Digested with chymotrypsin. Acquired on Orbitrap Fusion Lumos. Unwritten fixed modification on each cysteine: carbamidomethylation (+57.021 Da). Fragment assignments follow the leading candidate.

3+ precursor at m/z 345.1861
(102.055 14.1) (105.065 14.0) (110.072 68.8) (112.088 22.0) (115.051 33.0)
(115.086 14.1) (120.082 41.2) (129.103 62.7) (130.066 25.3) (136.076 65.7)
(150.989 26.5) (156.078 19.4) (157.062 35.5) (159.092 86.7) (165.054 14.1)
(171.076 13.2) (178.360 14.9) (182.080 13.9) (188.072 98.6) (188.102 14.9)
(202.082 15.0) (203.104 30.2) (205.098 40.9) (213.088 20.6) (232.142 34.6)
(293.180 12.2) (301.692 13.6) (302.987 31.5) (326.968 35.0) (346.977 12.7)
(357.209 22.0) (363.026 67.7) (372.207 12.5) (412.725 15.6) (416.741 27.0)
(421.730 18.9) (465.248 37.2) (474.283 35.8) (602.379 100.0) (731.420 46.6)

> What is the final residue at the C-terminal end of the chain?
Tryptophan, i.e. W.

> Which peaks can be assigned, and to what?
y1 = 205.098, y3 = 474.283, y4 = 602.379, y4++ = 301.692, y5 = 731.420, y6++ = 416.741, b2 = 202.082, y4-NH3++ = 293.180, y5-H2O++ = 357.209, y7-NH3++ = 465.248, immonium E = 102.055, immonium R-NH3 = 112.088, immonium W = 159.092

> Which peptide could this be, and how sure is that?
#1 SNTEKRLW | 0.99

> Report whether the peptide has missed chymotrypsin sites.
Number missed: 1, directly after L7.

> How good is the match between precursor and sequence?
Error +1.2 ppm vs. calculated m/z 345.1857.